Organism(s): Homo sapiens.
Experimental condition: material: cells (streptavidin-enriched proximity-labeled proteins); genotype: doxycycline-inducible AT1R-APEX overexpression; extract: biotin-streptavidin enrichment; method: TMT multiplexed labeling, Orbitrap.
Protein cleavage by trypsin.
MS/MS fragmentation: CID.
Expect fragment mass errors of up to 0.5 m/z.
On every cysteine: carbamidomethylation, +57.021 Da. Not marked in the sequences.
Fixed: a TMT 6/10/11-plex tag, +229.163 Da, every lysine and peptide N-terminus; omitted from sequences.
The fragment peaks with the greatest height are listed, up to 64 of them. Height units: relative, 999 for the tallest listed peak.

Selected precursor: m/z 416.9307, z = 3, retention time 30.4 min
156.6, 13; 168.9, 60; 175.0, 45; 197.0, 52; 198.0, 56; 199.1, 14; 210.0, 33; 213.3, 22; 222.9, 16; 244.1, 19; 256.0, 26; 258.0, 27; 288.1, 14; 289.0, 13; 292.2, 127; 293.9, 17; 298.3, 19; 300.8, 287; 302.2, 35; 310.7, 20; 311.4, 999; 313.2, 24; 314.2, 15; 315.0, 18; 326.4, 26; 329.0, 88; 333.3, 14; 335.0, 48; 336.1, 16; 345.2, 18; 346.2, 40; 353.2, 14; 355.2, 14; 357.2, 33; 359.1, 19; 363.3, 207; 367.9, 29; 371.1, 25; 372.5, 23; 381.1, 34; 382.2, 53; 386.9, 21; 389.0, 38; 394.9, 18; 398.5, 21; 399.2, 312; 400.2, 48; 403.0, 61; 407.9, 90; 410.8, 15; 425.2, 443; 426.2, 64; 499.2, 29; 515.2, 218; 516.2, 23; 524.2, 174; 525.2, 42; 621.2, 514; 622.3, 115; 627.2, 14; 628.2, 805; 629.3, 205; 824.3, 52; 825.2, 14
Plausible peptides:
#1 VWLPVLHR 0.99
Mods: only the fixed ones | Chemical formula: C58[13C]4H98N15[15N]O11 | Precursor mass error: -0.2 ppm | Explained intensity: 66% | Bonds covered: 6 of 7 | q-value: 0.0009 | Peptide ends: one end was not made by the enzyme
Ion assignments: 175.0 (y1), 425.2 (y3), 524.2 (y4), 621.2 (y5), 311.4 (y5^2), 329.0 (b1), 515.2 (b2), 628.2 (b3), 363.3 (b4^2), 426.2 (y3 M+1), 516.2 (b2 M+1), 525.2 (y4 M+1), 622.3 (y5 M+1), 629.3 (b3 M+1)